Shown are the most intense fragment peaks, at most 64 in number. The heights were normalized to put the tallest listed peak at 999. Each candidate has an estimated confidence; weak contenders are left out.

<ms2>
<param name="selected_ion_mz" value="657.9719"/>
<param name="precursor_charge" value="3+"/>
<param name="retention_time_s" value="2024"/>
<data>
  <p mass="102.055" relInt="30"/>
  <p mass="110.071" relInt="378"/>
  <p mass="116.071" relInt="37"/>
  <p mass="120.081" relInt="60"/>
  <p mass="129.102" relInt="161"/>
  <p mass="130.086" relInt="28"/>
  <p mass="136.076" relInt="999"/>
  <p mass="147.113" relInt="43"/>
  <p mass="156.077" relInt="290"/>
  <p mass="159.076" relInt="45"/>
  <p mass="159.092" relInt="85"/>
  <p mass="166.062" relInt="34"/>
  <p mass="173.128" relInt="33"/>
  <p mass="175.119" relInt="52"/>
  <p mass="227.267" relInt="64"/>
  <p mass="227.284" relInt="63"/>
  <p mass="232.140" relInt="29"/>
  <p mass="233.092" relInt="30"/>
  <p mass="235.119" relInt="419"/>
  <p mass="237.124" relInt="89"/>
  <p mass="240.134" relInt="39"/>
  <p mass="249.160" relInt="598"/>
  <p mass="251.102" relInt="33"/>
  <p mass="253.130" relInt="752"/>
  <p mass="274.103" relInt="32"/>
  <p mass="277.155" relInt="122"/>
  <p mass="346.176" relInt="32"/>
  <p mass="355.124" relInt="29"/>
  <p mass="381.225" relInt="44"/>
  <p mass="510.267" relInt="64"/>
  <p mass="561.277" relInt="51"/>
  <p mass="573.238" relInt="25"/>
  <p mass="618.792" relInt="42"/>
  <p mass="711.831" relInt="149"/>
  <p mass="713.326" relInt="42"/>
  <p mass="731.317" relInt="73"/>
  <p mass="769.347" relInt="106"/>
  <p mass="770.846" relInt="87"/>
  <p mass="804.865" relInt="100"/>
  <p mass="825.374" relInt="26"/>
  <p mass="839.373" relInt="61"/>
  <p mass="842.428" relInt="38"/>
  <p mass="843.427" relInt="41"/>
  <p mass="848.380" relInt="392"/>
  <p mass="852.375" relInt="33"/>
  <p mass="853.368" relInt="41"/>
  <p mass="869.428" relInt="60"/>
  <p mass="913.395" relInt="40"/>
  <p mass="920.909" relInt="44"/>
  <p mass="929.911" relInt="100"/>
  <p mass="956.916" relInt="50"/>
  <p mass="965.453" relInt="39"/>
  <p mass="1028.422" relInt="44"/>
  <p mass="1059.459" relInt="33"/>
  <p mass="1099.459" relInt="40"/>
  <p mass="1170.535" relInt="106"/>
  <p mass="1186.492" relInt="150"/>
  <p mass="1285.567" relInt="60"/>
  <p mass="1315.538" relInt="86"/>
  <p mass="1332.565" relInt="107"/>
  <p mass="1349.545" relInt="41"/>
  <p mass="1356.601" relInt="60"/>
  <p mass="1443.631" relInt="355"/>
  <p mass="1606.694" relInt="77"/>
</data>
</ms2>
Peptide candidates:
1. LYSADWDRPWGDEKPH 99%
Modified residues: none | Calculated monoisotopic mass: 1970.8911 Da | Error: +1.4 ppm | Intensity explained: 68% | Cleavages seen: 12 of 15 | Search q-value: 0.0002
Explained peaks:
136.08	imm Y
253.13	y2
249.16	a2
235.12	y2-H2O
848.38	y14^2+
110.07	imm H
156.08	y1
711.83	y11^2+
277.16	b2
769.35	y12^2+
804.87	y13^2+
929.91	y15^2+
159.09	imm W
510.27	y4
839.37	y14-H2O^2+
561.28	y9^2+
159.08	SA internal
381.23	y3
920.91	y15-H2O^2+
713.33	PWGDEK internal
618.79	y10^2+
965.45	y8
251.10	YS internal
346.18	b3-H2O
274.10	SAD internal
233.09	YS-H2O internal
102.06	imm E
573.24	DWDR internal

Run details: Cleaved with trypsin. Fragmented by HCD.